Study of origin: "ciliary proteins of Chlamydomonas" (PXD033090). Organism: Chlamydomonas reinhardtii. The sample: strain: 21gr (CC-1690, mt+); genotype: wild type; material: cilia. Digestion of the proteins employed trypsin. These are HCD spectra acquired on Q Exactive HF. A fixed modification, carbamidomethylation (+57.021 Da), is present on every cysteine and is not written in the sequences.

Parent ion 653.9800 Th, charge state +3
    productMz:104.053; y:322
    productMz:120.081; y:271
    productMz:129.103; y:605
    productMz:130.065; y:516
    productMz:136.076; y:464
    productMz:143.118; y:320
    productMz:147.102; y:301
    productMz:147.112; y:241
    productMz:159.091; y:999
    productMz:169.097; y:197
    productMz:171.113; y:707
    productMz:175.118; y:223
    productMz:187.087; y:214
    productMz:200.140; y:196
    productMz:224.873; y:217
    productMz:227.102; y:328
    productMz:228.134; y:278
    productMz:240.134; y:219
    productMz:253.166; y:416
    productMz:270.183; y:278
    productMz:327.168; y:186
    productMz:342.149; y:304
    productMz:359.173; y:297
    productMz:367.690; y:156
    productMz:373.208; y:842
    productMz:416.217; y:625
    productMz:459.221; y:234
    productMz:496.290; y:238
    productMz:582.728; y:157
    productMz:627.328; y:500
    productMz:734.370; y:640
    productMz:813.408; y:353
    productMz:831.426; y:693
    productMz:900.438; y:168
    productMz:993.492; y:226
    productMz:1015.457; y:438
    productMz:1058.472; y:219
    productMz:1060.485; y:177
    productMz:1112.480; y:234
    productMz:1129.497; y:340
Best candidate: IRPEMWSDNPPTYPEK (confident)
Calculated monoisotopic mass: 1958.9196 Da
Matched intensity: 68%
Cleavages seen: 9 of 15
Source protein: Phosphoglycerate mutase-like protein (CHLRE_03g165900v5, A0A2K3DWR3)
Residues: 193-208
Taxon: Chlamydomonas reinhardtii
Fragment matches: {"immonium M": 104.053, "y1-H2O": 129.103, "immonium Y": 136.076, "y1": 147.112, "immonium W": 159.091, "b3-H2O 2+": 175.118, "internal-PE": 227.102, "b4-NH3 2+": 240.134, "b2-NH3": 253.166, "y6-NH3 2+": 359.173, "y6 2+": 367.690, "y3": 373.208, "y7 2+": 416.217, "internal-PPTY": 459.221, "b4": 496.290, "b5": 627.328, "y6": 734.370, "b6": 813.408, "y7": 831.426, "b7": 900.438, "b8": 1015.457, "y9": 1060.485, "b9-NH3": 1112.480, "b9": 1129.497}